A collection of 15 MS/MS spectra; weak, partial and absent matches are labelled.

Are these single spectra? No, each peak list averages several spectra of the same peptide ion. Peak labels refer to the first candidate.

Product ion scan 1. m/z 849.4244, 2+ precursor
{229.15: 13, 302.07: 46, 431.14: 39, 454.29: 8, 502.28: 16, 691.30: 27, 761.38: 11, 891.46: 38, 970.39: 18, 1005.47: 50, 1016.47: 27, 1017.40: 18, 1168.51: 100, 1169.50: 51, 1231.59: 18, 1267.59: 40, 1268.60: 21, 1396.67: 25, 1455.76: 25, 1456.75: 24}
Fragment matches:
691.30: y6
891.46: y8 +SL
1005.47: y9 +N
1168.51: y10 +Y
1267.59: y11 +V
1396.67: y12 +E
302.07: b3 +GML
431.14: b4 +E
502.28: a5
1169.50: y10 13C
1268.60: y11 13C
Best hit: GMLEVYNSLTEEGKK (confidence 0.90)

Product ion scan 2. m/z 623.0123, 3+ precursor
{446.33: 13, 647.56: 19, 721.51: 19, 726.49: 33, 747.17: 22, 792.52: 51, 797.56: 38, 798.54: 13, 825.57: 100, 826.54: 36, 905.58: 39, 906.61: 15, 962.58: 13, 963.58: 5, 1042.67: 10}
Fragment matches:
446.33: y4
721.51: y6 +FQ
792.52: y7 +A
905.58: y8 +L
1042.67: y9 +H
726.49: b6
825.57: b7 +V
962.58: b8 +H
647.56: b11(2+) +LAF
747.17: b13(2+) +QA
797.56: a7
826.54: b7 13C
906.61: y8 13C
963.58: b8 13C
Best hit: FDRPPLVHLAFQALDK (confidence 0.99)

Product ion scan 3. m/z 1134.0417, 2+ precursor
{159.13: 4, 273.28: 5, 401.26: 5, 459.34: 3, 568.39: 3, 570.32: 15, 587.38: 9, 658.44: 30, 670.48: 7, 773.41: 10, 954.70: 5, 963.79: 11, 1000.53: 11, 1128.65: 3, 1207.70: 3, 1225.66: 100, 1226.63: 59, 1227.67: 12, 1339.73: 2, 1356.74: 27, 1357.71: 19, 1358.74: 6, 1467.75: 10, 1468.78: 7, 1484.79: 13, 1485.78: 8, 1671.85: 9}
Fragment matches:
401.26: y3 +EPR
587.38: y5 +GE
658.44: y6 +A
773.41: y7 +D
1000.53: y10 +GGI
1128.65: y11 +Q
1225.66: y12 +P
1356.74: y13 +M
1484.79: y14 +Q
963.79: y18(2+)
570.32: y5-NH3
1207.70: y12-H2O
1339.73: y13-NH3
1467.75: y14-NH3
954.70: y18-H2O(2+)
159.13: Imm-W
1226.63: y12 13C
1357.71: y13 13C
1468.78: y14-NH3 13C
1485.78: y14 13C
Best hit: IDIPSAWQMPQGGIDAGEEPR (confidence 0.99)

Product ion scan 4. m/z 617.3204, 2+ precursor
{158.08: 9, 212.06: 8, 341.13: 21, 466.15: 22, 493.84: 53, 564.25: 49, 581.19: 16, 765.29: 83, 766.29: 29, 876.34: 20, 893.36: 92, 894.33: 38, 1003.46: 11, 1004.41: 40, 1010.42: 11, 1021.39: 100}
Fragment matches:
466.15: y3 +QYR
765.29: y6 +NAN
893.36: y7 +Q
1021.39: y8 +Q
341.13: b3 +IVQ
158.08: y1-NH3
876.34: y7-NH3
1003.46: y8-H2O
1004.41: y8-NH3
766.29: y6 13C
894.33: y7 13C
Best hit: IVQQNANQYR (confidence 0.90)

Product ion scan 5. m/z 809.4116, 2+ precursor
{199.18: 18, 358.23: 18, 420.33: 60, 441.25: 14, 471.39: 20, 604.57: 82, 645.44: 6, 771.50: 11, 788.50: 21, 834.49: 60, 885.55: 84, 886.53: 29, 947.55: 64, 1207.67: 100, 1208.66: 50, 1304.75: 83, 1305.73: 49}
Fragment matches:
420.33: y3 +WSK
834.49: y7
947.55: y8 +L
1207.67: y10 +PY
604.57: y10(2+)
1304.75: y11 +P
885.55: a8
1208.66: y10 13C
1305.73: y11 13C
Best hit: LAEPPYLEAVDWSK (confidence 0.90)

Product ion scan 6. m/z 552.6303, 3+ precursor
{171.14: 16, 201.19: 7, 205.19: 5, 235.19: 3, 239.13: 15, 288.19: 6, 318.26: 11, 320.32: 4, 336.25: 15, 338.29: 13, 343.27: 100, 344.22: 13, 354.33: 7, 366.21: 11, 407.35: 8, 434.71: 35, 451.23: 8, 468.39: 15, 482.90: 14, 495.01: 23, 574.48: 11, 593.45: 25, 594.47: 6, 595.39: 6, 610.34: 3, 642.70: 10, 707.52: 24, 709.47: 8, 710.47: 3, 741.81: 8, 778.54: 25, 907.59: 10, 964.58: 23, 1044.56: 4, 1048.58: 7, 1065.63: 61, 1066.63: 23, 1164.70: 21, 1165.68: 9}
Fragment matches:
343.27: y3 +PAR
593.45: y5 +HL
707.52: y6 +N
354.33: y6(2+)
778.54: y7 +A
964.58: y8 +W
482.90: y8(2+)
1065.63: y9 +T
1164.70: y10 +V
434.71: y11(3+) +H
468.39: y12(3+) +T
1048.58: y9-NH3
594.47: y5 13C
1066.63: y9 13C
1165.68: y10 13C
Best hit: GVPTHVTWANHLPAR (confidence 0.99)

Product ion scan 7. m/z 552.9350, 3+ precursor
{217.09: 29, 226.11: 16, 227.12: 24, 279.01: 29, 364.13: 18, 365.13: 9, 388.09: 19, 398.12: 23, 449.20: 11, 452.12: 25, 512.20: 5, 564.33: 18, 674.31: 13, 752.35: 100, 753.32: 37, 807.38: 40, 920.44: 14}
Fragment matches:
752.35: y6
512.20: y9(2+) +NGV
753.32: y6 13C
Best hit: FNFPENGVELYAEK (confidence 0.60)

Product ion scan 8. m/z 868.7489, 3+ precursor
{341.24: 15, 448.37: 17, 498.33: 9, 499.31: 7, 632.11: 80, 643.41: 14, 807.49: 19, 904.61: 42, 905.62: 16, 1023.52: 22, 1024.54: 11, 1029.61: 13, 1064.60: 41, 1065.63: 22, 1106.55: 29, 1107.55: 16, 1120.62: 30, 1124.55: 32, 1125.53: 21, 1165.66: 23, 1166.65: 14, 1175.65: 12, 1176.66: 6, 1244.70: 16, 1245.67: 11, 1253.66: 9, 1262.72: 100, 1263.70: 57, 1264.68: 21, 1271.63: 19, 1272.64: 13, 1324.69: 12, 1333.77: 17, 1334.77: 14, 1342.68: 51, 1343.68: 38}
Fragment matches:
448.37: y4
904.61: y9
1064.60: y10 +C(cam)
1165.66: y11 +T
1262.72: y12 +P
632.11: y12(2+)
1333.77: y13 +A
807.49: b7
1023.52: b9 +TD
1124.55: b10 +T
1271.63: b11 +F
1342.68: b12 +A
1244.70: y12-H2O
643.41: b6-NH3
1106.55: b10-H2O
1253.66: b11-H2O
1324.69: b12-H2O
1120.62: b21-H2O(2+)
905.62: y9 13C
1024.54: b9 13C
1065.63: y10 13C
1125.53: b10 13C
1166.65: y11 13C
1245.67: y12-H2O 13C
1263.70: y12 13C
1272.64: b11 13C
1334.77: y13 13C
1343.68: b12 13C
Best hit: KPMESSFTDTFAPTC(cam)GVQATTLSK (confidence 0.90)

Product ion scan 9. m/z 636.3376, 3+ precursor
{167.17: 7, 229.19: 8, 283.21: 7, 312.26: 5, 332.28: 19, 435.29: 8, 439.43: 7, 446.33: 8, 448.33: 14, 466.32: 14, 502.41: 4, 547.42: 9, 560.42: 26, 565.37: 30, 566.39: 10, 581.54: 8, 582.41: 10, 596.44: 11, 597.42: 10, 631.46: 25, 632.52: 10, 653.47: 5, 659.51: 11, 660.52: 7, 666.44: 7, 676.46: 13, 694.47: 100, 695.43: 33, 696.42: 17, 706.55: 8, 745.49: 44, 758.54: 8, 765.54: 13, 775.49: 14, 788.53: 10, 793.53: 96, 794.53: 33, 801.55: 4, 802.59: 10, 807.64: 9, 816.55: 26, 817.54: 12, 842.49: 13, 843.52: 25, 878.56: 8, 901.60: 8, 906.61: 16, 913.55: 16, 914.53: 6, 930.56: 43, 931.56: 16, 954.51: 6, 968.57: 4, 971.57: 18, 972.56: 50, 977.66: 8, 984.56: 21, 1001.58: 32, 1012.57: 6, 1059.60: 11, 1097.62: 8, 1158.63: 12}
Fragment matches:
332.28: y3 +NAK
560.42: y5 +DL
631.46: y6 +A
745.49: y7 +N
816.55: y8 +A
930.56: y9 +N
1001.58: y10 +A
466.32: b5
565.37: b6 +V
283.21: b6(2+)
694.47: b7 +E
793.53: b8 +V
906.61: b9 +L
977.66: b10 +A
788.53: b16(2+)
913.55: y9-NH3
984.56: y10-NH3
1097.62: y11-NH3
448.33: b5-H2O
547.42: b6-H2O
676.46: b7-H2O
775.49: b8-H2O
167.17: a2
666.44: a7
765.54: a8
566.39: b6 13C
632.52: y6 13C
695.43: b7 13C
794.53: b8 13C
817.54: y8 13C
914.53: y9-NH3 13C
931.56: y9 13C
Best hit: GHLSAVEVLANANADLNAK (confidence 0.98)

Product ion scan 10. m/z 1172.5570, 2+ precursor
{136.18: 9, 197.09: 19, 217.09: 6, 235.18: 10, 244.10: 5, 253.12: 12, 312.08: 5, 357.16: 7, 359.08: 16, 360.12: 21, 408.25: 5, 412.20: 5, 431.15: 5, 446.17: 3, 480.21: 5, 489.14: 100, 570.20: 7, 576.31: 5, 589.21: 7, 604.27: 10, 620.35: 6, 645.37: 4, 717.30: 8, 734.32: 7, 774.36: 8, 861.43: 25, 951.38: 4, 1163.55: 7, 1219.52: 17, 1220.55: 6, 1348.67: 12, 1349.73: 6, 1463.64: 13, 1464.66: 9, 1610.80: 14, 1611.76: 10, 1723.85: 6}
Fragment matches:
489.14: y4
774.36: y6 +WV
861.43: y7 +S
1219.52: y11
1348.67: y12 +E
1463.64: y13 +D
1610.80: y14 +F
1723.85: y15 +L
359.08: b3 +FNP
734.32: b6 +VYL
570.20: y5-H2O
244.10: b2-H2O
604.27: b5-NH3
717.30: b6-NH3
1163.55: prec-H2O(2+)
136.18: Imm-Y
1220.55: y11 13C
1349.73: y12 13C
1464.66: y13 13C
1611.76: y14 13C
Best hit: FNPVYLFDEGSTISWVPC(cam)GR (confidence 0.90)

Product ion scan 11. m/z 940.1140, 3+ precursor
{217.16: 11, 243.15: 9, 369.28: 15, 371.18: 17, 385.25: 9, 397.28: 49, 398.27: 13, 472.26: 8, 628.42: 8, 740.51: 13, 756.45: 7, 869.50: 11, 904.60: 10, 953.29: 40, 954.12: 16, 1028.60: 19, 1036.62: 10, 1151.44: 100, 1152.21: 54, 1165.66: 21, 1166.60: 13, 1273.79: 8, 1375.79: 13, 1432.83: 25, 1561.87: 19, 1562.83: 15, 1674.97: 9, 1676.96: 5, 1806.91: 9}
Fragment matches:
397.28: y3 +YSK
740.51: y6 +VML
1028.60: y9 +SSN
1165.66: y10 +H
1375.79: y12 +PI
1432.83: y13 +G
1561.87: y14 +E
1674.97: y15 +I
953.29: y17(2+) +VM
1151.44: y21(2+)
217.16: y2-NH3
371.18: b4-H2O
398.27: y3 13C
1166.60: y10 13C
1562.83: y14 13C
Best hit: GTDDEPGEIVMIEGPIHSSNVMLYSK (confidence 0.90)

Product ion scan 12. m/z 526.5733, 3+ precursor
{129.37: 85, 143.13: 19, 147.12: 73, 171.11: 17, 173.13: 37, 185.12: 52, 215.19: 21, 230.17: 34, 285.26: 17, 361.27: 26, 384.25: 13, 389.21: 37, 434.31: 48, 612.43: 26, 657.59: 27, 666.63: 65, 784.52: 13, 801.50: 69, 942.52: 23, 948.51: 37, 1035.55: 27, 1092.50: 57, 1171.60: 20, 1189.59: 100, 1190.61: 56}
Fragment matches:
147.12: y1 +K
434.31: y3 +WT
801.50: y6 +HTE
948.51: y7 +F
1035.55: y8 +S
1092.50: y9 +G
1189.59: y10 +P
230.17: y2-H2O
1171.60: y10-H2O
361.27: a3
389.21: b3 or b7(2+)
1190.61: y10 13C
Best hit: IDC(cam)PGSFHTEWTK (confidence 0.99)

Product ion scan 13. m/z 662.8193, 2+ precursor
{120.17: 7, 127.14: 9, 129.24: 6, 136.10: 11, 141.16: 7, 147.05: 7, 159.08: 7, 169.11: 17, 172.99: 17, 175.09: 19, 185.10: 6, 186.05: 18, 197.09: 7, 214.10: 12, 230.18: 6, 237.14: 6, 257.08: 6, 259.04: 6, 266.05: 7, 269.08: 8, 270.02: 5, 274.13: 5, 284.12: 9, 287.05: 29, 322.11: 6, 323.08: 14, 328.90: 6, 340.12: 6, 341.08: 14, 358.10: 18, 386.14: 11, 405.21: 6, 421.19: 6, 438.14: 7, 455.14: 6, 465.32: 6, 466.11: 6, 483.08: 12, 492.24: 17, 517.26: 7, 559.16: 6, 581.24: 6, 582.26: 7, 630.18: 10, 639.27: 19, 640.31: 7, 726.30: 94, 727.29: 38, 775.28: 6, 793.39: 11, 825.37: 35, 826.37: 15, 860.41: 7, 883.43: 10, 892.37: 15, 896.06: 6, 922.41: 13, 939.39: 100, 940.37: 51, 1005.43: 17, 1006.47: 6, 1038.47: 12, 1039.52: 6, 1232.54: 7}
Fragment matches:
175.09: y1 +R
274.13: y2 +V
405.21: y3 +M
492.24: y4 +S
639.27: y5 +F
726.30: y6 +S
825.37: y7 +V
939.39: y8 +N
1038.47: y9 +V
172.99: b2 +GD
287.05: b3 +N
386.14: b4 +V
257.08: y2-NH3
922.41: y8-NH3
269.08: b3-H2O
483.08: b5-NH3
581.24: b6-H2O
582.26: b6-NH3
259.04: a3
358.10: a4
892.37: a9
120.17: Imm-F
640.31: y5 13C
727.29: y6 13C
826.37: y7 13C
940.37: y8 13C
1039.52: y9 13C
Best hit: GDNVNVSFSMVR (confidence 0.99)

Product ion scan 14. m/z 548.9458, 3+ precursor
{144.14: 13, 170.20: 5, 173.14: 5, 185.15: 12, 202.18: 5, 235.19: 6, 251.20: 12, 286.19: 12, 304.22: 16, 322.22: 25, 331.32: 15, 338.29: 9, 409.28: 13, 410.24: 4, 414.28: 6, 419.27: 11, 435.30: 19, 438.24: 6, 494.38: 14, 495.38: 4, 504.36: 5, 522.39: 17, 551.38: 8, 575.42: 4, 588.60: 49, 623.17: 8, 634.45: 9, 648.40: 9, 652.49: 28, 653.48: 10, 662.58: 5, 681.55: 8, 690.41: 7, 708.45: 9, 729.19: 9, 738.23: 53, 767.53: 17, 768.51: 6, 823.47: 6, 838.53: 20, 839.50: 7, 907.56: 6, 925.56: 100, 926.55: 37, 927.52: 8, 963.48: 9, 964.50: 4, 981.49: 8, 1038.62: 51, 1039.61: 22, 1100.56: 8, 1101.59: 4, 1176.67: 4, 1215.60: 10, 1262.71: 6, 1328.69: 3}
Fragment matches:
331.32: y3 +ALK
494.38: y4 +Y
652.49: y6 +GT
767.53: y7 +D
838.53: y8 +A
925.56: y9 +S
1038.62: y10 +I
588.60: y11(2+) +H
1262.71: y12 +S
738.23: y14(2+) +DP
286.19: b3 +GID
304.22: b6(2+) +PSH
634.45: y6-H2O
907.56: y9-H2O
729.19: y14-H2O(2+)
495.38: y4 13C
653.48: y6 13C
768.51: y7 13C
839.50: y8 13C
926.55: y9 13C
1039.61: y10 13C
Best hit: GIDPSHISADGTYALK (confidence 0.99)

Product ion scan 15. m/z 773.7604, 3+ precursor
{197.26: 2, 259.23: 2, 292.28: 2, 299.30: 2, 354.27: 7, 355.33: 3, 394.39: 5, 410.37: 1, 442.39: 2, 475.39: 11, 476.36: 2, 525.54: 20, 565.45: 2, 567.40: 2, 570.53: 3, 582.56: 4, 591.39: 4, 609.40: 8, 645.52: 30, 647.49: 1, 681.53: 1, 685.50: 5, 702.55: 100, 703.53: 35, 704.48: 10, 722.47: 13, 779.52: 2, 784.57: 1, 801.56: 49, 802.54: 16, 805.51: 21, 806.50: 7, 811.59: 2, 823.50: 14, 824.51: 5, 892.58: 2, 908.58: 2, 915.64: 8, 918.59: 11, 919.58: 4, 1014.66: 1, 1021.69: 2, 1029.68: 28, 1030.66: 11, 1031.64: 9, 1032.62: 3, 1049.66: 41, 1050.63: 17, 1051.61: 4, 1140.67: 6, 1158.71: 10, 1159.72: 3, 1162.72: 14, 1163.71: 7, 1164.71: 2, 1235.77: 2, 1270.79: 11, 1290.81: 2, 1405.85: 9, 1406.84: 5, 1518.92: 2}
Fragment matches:
475.39: y4
645.52: y6 +GL
702.55: y7 +G
801.56: y8 +V
1029.68: y10 +DL
1270.79: y12 +LQ
354.27: b3 +HTD
609.40: b6 +PGT
722.47: b7 +I
823.50: b8 +T
1049.66: b10 +LL
525.54: b10(2+)
1162.72: b11 +L
1290.81: b12 +Q
1405.85: b13 +D
1518.92: b14 +L
685.50: y7-NH3
1140.67: y11-NH3
591.39: b6-H2O
805.51: b8-H2O
918.59: b9-H2O
908.58: a9
1021.69: a10
476.36: y4 13C
802.54: y8 13C
806.50: b8-H2O 13C
824.51: b8 13C
919.58: b9-H2O 13C
1030.66: y10 13C
1050.63: b10 13C
1163.71: b11 13C
1406.84: b13 13C
Best hit: HTDPGTITLLLQDLVGGLQATR (confidence 0.99)

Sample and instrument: In terms of species, the sample is from Zea mays. Method used for fragmentation: HCD. Low-resolution MS/MS; allow 0.5 m/z on fragment masses.